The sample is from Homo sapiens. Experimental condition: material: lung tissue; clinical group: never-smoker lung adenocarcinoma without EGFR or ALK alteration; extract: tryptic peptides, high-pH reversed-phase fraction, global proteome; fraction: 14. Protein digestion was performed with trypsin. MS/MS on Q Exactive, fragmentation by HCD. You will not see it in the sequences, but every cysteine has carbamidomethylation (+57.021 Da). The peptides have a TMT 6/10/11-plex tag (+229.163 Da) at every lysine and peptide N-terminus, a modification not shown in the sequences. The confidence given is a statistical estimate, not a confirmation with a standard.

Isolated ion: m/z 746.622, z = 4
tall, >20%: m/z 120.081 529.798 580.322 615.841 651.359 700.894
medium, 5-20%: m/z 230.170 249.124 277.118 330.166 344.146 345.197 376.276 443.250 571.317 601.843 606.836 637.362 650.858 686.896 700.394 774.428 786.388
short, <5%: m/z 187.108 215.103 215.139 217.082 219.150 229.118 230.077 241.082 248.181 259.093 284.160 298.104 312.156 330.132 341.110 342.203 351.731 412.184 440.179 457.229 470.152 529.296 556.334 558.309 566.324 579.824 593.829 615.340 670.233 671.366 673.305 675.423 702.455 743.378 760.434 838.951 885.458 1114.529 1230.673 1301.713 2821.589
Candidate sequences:
1) DKPSGDTAAVFEEGGDVDDLLDM[+15.9949]I (confidence 0.90)
Backbone bonds with an ion: 9 of 23; Protein: X-ray repair cross-complementing protein 5 (XRCC5, P13010); Residues whose order the peaks leave open: P3-D6, E13-I24
Ion assignments:
345.197: b1
702.455: b2
351.731: b2^2
529.798: b6^2
580.322: b7^2
1230.673: b8
615.841: b8^2
1301.713: b9
651.359: b9^2
700.894: b10^2
774.428: b11^2
838.951: b12^2
215.139: y2-CH4SO
330.166: y3-CH4SO
443.250: y4-CH4SO
556.334: y5-CH4SO
671.366: y6-CH4SO
786.388: y7-CH4SO
885.458: y8-CH4SO
1114.529: y11-CH4SO
571.317: b7-H2O^2
606.836: b8-H2O^2
187.108: int DV-CO
215.103: int DV
217.082: int DT
229.118: int DL
230.077: int GGD
241.082: int EE-H2O
249.124: int FE-CO
259.093: int EE
277.118: int FE
330.132: int DVD
342.203: int DLL
344.146: int DDL
457.229: int DDLL
120.081: immonium F
230.170: tag ion